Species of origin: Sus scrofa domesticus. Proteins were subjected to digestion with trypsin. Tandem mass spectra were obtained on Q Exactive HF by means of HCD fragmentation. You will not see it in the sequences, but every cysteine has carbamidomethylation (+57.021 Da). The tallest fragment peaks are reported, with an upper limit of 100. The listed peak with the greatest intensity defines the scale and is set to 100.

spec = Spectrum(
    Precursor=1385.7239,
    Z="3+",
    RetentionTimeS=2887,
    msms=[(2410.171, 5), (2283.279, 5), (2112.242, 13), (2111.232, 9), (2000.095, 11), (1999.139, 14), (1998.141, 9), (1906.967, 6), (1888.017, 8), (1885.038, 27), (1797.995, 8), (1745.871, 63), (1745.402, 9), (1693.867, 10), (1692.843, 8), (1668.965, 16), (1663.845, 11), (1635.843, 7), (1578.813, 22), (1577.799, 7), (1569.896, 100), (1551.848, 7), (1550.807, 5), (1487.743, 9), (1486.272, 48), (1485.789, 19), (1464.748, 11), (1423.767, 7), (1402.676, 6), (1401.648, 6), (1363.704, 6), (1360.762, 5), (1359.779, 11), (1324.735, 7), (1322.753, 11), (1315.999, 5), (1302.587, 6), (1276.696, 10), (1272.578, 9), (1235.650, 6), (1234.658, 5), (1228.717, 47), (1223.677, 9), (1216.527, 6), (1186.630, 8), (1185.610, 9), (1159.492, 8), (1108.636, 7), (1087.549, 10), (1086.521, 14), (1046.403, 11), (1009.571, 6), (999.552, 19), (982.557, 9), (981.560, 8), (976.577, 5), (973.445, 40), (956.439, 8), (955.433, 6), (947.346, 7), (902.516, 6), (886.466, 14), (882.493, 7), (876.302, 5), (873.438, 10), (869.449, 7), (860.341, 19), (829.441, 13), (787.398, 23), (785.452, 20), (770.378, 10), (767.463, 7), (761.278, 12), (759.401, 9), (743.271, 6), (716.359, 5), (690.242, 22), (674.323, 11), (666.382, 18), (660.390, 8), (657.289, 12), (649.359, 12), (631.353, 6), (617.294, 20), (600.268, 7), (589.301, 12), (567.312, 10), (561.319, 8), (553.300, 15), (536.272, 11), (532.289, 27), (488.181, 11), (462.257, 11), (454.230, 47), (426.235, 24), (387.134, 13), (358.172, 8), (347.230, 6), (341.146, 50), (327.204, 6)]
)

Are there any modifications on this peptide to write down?
No, none to report.

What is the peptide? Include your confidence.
{"VLPENIYGIGEPCETSDAVLISEVPLMPTKLEVVDVTK": "firm, 99%"}

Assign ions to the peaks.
{"347.230": "y3", "462.257": "y4", "561.319": "y5", "660.390": "y6", "902.516": "y8", "1228.717": "y11", "1359.779": "y12", "1569.896": "y14", "785.452": "y14²⁺", "1668.965": "y15", "1797.995": "y16", "1885.038": "y17", "1998.141": "y18", "2111.232": "y19", "1485.789": "y27²⁺", "1578.813": "y29²⁺", "1663.845": "y31²⁺", "1745.402": "y32²⁺", "553.300": "b5", "666.382": "b6", "829.441": "b7", "886.466": "b8", "999.552": "b9", "1185.610": "b11", "536.272": "b5-NH3", "649.359": "b6-NH3", "869.449": "b8-NH3", "981.560": "b9-H2O", "327.204": "int PTK", "341.146": "int PEN", "387.134": "int EPC", "454.230": "int LPEN", "488.181": "int PCET", "617.294": "int PENIY", "690.242": "int PCETSD", "982.557": "b9-H2O iso1", "1999.139": "y18 iso1", "2112.242": "y19 iso1"}